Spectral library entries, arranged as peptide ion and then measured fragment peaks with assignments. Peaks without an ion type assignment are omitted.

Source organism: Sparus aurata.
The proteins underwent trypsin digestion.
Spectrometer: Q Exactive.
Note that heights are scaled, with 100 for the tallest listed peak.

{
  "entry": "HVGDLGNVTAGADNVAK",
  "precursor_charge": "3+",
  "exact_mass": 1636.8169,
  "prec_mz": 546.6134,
  "mz_values": [129.10,143.12,145.10,147.11,171.11,173.09,209.14,218.15,237.13,244.09,358.13,409.18,431.26,522.27,579.29,674.34,693.33,745.38,846.43],
  "intensity_values": [35,16,20,20,12,14,40,27,22,16,15,32,20,34,40,57,100,46,46],
  "assignment": ["y1-H2O","int LG-CO","int TA-CO","y1","int LG","int TA","a2","y2","b2","int GAD","int GADN","b4","y4","b5","b6","y7","b7","y8","y9"]
}
Chance of being right: 0.99